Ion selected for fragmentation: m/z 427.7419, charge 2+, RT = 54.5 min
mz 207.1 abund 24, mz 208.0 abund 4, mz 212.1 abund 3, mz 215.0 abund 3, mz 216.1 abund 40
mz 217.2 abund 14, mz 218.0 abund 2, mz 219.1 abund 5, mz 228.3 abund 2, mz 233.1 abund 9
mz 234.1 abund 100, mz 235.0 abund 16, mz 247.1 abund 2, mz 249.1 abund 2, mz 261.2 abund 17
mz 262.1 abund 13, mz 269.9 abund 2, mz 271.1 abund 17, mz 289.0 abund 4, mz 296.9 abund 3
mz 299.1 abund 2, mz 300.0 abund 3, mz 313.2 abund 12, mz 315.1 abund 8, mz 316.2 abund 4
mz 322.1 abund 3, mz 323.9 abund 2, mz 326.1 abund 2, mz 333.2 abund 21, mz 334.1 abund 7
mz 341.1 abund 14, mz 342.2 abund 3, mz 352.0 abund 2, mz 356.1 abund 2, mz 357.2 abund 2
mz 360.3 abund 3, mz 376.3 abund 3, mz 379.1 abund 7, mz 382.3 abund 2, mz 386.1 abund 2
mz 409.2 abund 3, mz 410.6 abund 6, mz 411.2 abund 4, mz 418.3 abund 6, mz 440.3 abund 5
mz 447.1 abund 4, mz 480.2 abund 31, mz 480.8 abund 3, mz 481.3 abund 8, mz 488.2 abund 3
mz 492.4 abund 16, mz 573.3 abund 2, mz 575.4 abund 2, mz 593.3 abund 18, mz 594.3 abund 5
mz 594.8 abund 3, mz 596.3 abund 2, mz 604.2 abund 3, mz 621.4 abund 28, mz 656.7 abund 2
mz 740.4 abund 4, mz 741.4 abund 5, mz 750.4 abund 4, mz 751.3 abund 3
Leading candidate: NFLFVSK
Conf.: 0.85
Could also be: NFIFVSK (prob. 0.10)
Calculated monoisotopic mass: 853.4698 Da; Error: -0.6 ppm; Residues the ladder does not order: S6-K7
Marked peaks (top candidate):
234.1: y2+ or a2+
216.1: y2-H2O+
480.2: y4+
621.4: b5+
333.2: y3+
593.3: y5+
262.1: b2+
315.1: y3-H2O+
594.3: y5+ M+1
740.4: y6+
604.2: b5-NH3+
575.4: y5-H2O+
357.2: b3-H2O+

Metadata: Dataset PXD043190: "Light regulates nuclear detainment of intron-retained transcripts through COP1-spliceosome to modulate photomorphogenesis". The sample derives from Arabidopsis thaliana. Sample conditions: genotype: DCS6 overexpression (YFP tag); treatment: immunoprecipitation bait DCS6 (YFP tag). Digestion: trypsin. MS2 spectra: HCD, acquired on Orbitrap Fusion. Low-resolution MS/MS; allow 0.5 m/z on fragment masses.